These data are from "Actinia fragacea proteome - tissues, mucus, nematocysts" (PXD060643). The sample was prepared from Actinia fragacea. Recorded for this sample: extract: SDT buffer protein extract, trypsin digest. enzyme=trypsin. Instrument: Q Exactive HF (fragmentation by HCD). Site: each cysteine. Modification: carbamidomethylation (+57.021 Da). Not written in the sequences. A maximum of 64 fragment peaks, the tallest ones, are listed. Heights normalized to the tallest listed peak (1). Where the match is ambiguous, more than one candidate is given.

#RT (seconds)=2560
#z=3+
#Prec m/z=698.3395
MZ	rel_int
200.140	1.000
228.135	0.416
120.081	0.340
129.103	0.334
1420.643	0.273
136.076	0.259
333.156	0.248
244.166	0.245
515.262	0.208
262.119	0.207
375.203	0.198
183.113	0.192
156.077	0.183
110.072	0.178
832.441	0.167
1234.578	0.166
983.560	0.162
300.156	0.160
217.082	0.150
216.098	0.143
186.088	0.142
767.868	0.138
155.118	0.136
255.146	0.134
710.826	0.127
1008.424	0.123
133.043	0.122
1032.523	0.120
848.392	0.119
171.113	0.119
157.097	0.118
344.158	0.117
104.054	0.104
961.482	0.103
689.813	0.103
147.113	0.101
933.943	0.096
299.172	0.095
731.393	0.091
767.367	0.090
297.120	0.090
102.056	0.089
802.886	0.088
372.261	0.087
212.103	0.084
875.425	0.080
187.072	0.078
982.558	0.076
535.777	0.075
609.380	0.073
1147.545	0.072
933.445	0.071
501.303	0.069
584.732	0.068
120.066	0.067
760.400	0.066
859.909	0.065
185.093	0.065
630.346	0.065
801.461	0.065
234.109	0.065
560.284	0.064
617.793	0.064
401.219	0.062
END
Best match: NLFNALGESDAETTEEKPK (confidence 0.99)
Modifications: none; Monoisotopic mass: 2091.9960 Da; Error: +0.3 ppm; Intensity explained: 64%; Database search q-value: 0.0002; From protein: Collagen alpha-1(II) chain-like (LOC116307612, A0A6P8JA94); Residues: 1204-1222; Precursor neutral mass: 2091.997 Da
Explained peaks:
147.113,y1
244.166,y2
372.261,y3
501.303,y4
630.346,y5
731.393,y6
832.441,y7
961.482,y8
1032.523,y9
1147.545,y10
1234.578,y11
617.793,y11^2
1420.643,y13
710.826,y13^2
767.367,y14^2
802.886,y15^2
859.909,y16^2
933.445,y17^2
228.135,b2
375.203,b3
560.284,b5
129.103,y1-H2O
200.140,a2
171.113,LG internal
186.088,NA internal
187.072,GE internal
217.082,ES internal
262.119,FN internal
299.172,NAL internal
300.156,LGE internal
333.156,FNA internal
102.056,Imm-E
120.081,Imm-F
767.868,y14^2+i
933.943,y17^2+i